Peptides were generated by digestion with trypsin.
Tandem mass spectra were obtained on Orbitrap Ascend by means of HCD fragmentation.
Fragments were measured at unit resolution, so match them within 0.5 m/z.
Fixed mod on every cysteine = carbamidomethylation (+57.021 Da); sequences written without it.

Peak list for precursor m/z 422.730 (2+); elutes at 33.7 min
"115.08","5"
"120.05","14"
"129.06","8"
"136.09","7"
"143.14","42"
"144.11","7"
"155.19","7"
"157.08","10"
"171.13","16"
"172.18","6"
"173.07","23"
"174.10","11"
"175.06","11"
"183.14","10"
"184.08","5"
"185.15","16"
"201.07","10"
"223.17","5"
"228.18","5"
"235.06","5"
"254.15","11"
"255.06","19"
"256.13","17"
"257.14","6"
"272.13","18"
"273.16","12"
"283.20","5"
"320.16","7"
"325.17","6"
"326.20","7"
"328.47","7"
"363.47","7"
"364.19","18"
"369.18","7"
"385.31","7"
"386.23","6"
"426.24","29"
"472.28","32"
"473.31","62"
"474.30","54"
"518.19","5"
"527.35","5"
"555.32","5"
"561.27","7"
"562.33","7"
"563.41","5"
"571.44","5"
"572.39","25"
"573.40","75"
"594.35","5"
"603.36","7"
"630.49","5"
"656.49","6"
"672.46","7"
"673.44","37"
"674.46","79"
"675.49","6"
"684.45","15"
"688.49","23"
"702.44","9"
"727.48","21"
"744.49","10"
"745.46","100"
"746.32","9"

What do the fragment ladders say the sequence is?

At charge 2+, a precursor m/z of 422.730 gives a neutral mass of 843.445 Da.

Beginning at water plus a proton (19.018), read the y ions from the C-terminus:
y ion 185.15: +166.13 = a gap that this step does not resolve
y ion 369.18: +184.03 = a gap (could be A + L/I, or P + S, in either order)
y ion 426.24: +57.06 = G
y ion 573.40: +147.16 = F
y ion 688.49: +115.09 = D
y ion 745.46: +56.97 = G
What remains between the final y ion and the whole peptide (MH+)? 98.99 = V

b ladder, read from the N-terminal end, beginning with a proton (1.007):
b ion 157.08: +156.07 = a gap (could be R, or G + V, in either order)
b ion 272.13: +115.05 = D

Sequence with mass gaps: VGDFG[gap 184.03][gap 166.13].

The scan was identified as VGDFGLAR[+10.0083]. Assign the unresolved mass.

- LA: calculated 184.121, observed 184.03
- R[+10.0083]: calculated 166.109, observed 166.13
Total: 843.448 Da calculated, 843.445 Da from the precursor.

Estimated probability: 0.99
What each peak is: 745.46 y7; 573.40 y5; 426.24 y4; 688.49 y6; 272.13 b3; 185.15 y1; 120.05 imm(F); 254.15 b3-H2O; 157.08 b2; 746.32 y7 M+1; 129.06 a2; 369.18 y3; 555.32 y5-H2O